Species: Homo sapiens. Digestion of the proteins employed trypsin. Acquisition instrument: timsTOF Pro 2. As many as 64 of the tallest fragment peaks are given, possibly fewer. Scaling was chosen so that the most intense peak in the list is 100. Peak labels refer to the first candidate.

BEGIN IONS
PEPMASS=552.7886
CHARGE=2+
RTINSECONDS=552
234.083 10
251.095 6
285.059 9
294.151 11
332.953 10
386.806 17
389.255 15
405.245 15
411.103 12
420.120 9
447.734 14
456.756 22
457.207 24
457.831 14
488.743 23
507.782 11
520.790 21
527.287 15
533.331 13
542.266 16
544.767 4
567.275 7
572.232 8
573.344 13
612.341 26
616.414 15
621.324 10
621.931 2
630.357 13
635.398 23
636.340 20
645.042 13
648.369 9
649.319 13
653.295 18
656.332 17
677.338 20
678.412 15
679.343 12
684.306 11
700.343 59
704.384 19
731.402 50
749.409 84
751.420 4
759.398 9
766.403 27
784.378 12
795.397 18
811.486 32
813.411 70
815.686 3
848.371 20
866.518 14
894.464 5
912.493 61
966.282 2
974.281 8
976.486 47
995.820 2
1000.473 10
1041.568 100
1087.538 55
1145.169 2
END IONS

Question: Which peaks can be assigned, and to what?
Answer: {"294.151": "y2", "405.245": "b3", "457.207": "y3", "488.743": "y7++", "520.790": "parent-CH4SO++", "572.232": "y4", "630.357": "b5-H2O", "648.369": "b5", "700.343": "y5", "795.397": "y6-H2O", "813.411": "y6", "894.464": "b7-CH4SO", "976.486": "y7"}

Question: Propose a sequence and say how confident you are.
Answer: KYIKDYM[Oxidation]K
Confidence: near certain, 99%

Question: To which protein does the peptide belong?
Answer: Translationally-controlled tumor protein (TPT1, P13693), residues 90 to 97; the same sequence is also encoded elsewhere (other genes: 1).

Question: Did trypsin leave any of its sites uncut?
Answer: Cleavage did not occur after K1 and K4; the total is 2.

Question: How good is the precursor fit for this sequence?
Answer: From the calculated m/z, 552.7915, an error of -5.3 ppm follows.

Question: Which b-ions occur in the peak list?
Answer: b3 and b5.